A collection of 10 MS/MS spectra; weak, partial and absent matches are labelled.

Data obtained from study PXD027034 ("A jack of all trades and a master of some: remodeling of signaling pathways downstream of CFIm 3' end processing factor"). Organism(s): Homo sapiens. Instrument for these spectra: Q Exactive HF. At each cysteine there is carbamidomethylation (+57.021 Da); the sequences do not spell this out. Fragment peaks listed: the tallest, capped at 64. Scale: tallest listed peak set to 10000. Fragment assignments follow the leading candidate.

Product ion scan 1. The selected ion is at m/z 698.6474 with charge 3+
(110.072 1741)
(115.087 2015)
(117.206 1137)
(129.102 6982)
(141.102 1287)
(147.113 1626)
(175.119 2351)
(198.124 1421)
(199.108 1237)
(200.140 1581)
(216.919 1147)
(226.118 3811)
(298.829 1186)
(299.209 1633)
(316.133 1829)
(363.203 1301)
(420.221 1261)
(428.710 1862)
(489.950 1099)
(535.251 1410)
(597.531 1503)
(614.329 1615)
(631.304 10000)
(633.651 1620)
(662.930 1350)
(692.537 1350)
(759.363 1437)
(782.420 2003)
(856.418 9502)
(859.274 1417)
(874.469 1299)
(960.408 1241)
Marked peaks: none
ID: no confident match
Neutral mass: 2092.920 Da

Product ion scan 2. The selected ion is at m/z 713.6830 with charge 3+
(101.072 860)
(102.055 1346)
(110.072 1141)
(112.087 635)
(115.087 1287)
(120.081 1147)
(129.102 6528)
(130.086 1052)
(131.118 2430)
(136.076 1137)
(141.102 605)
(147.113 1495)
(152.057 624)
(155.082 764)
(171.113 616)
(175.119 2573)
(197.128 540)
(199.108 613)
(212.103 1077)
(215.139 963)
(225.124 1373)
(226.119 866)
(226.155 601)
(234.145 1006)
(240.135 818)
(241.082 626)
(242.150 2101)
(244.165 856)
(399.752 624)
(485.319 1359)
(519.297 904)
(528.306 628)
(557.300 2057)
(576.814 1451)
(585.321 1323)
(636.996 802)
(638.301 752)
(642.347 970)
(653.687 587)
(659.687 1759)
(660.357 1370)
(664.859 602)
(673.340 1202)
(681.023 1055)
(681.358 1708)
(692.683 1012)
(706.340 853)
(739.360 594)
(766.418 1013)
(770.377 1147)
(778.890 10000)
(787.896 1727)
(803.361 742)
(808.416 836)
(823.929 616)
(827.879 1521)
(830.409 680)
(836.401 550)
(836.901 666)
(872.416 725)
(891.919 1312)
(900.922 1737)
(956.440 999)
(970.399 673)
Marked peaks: none
ID: no confident match
Neutral mass: 2138.027 Da

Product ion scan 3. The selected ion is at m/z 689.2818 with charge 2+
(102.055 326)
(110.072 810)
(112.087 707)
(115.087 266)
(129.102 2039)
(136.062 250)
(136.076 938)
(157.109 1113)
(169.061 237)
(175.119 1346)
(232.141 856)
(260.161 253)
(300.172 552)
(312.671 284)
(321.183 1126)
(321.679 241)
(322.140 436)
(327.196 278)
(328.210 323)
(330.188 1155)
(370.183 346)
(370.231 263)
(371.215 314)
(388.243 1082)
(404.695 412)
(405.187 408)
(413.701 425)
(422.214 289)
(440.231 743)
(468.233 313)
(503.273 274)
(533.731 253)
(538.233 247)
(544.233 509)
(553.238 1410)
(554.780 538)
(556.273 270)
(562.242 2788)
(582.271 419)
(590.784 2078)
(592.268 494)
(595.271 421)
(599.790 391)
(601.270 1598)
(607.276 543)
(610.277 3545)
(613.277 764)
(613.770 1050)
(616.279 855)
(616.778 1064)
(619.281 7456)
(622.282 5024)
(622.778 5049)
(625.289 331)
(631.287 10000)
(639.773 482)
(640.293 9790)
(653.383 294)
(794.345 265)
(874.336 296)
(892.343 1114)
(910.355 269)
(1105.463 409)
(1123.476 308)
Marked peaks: 175.119 (y1), 232.141 (y2), 388.243 (y3), 503.273 (y4), 330.188 (y5++), 157.109 (y1-H2O), 370.231 (y3-H2O), 371.215 (y3-NH3), 321.183 (y5-H2O++), 321.679 (y5-NH3++), 422.214 (y7-H3PO4++), 169.061 (b2-H2O), 892.343 (b8-H3PO4), 1105.463 (b10-H3PO4), 553.238 (b10-H3PO4++), 102.055 (a1), 322.140 (a3), 640.293 (prec-H3PO4++), 112.087 (R-NH3 immonium), 136.076 (Y immonium)
ID: (ac)-SGYSS(ph)DRDRGR, probability 95%
Intensity explained: 30%
Neutral mass: 1376.549 Da

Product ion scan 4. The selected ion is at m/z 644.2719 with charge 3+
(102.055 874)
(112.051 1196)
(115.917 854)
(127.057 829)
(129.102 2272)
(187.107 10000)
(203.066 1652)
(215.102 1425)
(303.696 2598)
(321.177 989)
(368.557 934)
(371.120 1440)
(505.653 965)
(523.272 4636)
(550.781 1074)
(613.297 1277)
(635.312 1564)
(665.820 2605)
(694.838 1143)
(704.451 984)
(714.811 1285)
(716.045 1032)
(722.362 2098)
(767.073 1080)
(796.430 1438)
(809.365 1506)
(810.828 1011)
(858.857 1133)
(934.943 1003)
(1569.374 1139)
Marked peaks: none
ID: no confident match
Neutral mass: 1929.794 Da

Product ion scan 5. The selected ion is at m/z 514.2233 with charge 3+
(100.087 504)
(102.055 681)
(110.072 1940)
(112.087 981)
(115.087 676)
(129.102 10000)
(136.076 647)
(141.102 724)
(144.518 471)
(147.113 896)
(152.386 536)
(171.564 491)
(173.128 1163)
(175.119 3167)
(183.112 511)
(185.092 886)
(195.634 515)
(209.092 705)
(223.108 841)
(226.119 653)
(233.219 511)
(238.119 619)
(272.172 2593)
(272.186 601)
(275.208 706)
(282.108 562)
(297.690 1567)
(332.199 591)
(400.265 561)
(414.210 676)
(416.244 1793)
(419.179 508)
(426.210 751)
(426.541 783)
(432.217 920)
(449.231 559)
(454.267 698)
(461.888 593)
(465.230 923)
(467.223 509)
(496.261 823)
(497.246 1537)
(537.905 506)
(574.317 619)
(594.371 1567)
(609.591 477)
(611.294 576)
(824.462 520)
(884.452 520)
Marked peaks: none
ID: unassigned
Neutral mass: 1539.648 Da

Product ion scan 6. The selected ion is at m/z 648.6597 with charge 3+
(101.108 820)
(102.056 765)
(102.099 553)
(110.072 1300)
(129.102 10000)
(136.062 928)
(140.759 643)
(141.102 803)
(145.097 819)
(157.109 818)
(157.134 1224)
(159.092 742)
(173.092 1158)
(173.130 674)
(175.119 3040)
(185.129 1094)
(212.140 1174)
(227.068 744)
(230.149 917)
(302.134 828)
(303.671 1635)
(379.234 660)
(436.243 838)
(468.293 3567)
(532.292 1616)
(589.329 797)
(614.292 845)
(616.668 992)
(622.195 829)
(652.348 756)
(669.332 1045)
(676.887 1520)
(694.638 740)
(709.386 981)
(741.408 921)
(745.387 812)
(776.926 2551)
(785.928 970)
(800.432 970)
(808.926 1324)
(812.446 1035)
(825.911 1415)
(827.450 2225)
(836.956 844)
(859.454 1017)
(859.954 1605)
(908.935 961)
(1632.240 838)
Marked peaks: 175.119 (y1), 532.292 (y4), 614.292 (y10++), 230.149 (b2), 157.109 (y1-H2O), 468.293 (y4-CH4SO), 652.348 (y12-H3PO4++), 808.926 (y15-H3PO4++), 859.454 (y16-H3PO4++), 212.140 (b2-H2O), 800.432 (b8-H2O), 436.243 (b9-H2O++), 101.108 (a1), 302.134 (internal TAE), 102.056 (E immonium), 859.954 (y16-H3PO4++ isotope)
ID: KTAEISSTALRSS(ph)PIM(ox)R, probability 60% / KTAEISSTALRS(ph)SPIM(ox)R, probability 15% / KTAEISST(ph)ALRSSPIM(ox)R, probability 10%
Positional isomers that this scan does not fully resolve.
Neutral mass: 1942.957 Da

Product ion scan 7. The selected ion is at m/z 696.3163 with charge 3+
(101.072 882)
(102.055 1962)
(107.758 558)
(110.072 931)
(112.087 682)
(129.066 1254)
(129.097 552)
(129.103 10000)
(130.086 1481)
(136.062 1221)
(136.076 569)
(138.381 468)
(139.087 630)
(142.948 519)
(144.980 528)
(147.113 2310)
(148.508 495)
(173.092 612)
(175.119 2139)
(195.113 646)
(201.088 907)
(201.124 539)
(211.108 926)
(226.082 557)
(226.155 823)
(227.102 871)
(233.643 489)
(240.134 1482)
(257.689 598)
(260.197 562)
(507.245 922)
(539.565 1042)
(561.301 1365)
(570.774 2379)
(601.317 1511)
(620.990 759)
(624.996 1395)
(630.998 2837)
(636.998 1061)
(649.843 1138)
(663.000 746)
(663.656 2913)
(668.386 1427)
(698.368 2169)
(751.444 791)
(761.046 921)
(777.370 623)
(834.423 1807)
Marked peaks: none
ID: unassigned
Neutral mass: 2085.927 Da

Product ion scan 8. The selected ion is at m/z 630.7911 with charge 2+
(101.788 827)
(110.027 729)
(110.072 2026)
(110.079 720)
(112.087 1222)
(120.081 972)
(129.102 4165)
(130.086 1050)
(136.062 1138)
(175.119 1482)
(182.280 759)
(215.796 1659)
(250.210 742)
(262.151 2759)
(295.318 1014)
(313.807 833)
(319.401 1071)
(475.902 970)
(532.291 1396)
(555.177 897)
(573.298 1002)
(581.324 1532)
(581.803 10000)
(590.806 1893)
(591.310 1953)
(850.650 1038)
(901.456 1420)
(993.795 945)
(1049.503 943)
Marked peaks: none
ID: no peptide assigned
Neutral mass: 1259.568 Da

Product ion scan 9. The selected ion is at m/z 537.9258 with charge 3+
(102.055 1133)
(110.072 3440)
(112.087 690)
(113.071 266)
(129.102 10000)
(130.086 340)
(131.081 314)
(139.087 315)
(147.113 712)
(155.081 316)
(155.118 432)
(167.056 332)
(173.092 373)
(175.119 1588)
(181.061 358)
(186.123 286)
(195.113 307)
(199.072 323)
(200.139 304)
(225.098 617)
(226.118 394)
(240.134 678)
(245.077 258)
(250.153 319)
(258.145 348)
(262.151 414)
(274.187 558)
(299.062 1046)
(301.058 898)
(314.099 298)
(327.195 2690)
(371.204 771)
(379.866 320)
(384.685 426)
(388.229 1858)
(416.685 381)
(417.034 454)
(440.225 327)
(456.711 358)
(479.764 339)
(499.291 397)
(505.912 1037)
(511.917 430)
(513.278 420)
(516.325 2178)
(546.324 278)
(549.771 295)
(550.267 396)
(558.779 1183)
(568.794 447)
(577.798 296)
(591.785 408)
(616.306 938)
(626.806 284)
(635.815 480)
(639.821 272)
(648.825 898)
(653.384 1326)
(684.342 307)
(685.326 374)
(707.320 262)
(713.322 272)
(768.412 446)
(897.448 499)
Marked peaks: none
ID: unassigned
Neutral mass: 1610.756 Da

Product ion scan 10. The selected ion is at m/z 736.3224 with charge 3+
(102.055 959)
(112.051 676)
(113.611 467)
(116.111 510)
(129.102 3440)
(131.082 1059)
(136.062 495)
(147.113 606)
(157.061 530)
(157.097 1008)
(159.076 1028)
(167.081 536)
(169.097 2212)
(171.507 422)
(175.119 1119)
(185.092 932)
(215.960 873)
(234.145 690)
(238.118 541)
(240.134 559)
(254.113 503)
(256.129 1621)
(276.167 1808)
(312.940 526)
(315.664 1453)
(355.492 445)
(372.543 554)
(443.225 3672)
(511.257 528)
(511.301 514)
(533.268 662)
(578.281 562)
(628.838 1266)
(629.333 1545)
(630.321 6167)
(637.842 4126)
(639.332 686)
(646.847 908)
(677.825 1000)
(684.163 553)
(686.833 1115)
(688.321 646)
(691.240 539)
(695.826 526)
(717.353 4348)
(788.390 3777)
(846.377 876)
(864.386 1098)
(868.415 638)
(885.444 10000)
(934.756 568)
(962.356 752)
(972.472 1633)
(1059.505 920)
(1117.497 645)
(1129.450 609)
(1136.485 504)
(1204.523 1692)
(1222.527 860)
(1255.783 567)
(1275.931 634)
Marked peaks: none
ID: none found
Neutral mass: 2205.945 Da